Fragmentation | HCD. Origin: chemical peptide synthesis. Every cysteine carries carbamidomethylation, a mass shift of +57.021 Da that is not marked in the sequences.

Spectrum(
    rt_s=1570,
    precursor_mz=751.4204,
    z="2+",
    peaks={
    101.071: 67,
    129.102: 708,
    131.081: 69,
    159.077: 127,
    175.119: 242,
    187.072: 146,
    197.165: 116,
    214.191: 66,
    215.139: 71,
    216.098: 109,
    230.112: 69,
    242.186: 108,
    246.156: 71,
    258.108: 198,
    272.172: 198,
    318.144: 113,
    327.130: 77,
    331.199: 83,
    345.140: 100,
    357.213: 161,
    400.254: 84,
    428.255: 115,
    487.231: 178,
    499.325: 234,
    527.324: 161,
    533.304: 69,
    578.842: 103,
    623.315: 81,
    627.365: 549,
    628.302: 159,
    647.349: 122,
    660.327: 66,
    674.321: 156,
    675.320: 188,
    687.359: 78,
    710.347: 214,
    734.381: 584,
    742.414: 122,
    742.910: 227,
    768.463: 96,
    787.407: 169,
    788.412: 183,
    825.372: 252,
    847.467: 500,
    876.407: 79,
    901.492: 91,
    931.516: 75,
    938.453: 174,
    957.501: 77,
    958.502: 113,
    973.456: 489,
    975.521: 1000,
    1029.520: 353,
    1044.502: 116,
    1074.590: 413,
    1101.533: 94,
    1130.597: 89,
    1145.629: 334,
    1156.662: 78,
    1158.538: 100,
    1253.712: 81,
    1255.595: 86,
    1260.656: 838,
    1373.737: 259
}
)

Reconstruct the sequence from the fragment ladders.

Converting the precursor at m/z 751.4204 (2+) to neutral mass gives 1500.826 Da.

The y ions, taken from the C-terminus, build up from water plus a proton (19.018):
y1 175.119: +156.101 = R
y2 246.156: +71.037 = A
y? 533.304: +287.148 = tentatively M + R, order unknown
y? 647.349: +114.045 = N
y? 734.381: +87.032 = S
y? 847.467: +113.086 = L/I
y? 975.521: +128.054 = Q
y? 1074.590: +99.069 = V
y? 1145.629: +71.039 = A
y? 1260.656: +115.027 = D
y? 1373.737: +113.081 = L/I
MH+ minus the last y ion: 128.10 = K

Reading from the N-terminal end, the b series starts at a proton (1.007):
b2 242.186: +241.179 = tentatively K + L/I, order unknown
b3 357.213: +115.027 = D
b4 428.255: +71.042 = A
b5 527.324: +99.069 = V
b7 768.463: +241.139 = tentatively L/I + Q, order unknown

The steps fix KLDAVQLSN<gap 287.148>AR, where a mass stands for residues that they leave open. L stands for leucine or isoleucine, which have the same mass.

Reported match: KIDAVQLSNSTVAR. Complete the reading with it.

- STV: calculated 287.148, observed 287.148
Calculated mass 1500.826 Da; observed 1500.826 Da.

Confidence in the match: 99%
Peak labels: y1 175.119, y2 246.156, y5 533.304, y6 647.349, y7 734.381, y8 847.467, y9 975.521, y10 1074.590, y11 1145.629, y12 1260.656, y13 1373.737, b2 242.186, b3 357.213, b4 428.255, b5 527.324, b7 768.463, y9-H2O 957.501, y9-NH3 958.502, a2 214.191, a4 400.254, a5 499.325, prec-H2O 2+ 742.414, prec-NH3 2+ 742.910, DA internal 187.072, Q immonium 101.071
Another precursor seems to contribute: ASSPGYIDSPTYSR/2 at m/z 750.85, with b2 159.077, y5 623.315, y6 710.347, y7 825.372, y8 938.453, y10 1158.538, y11 1255.595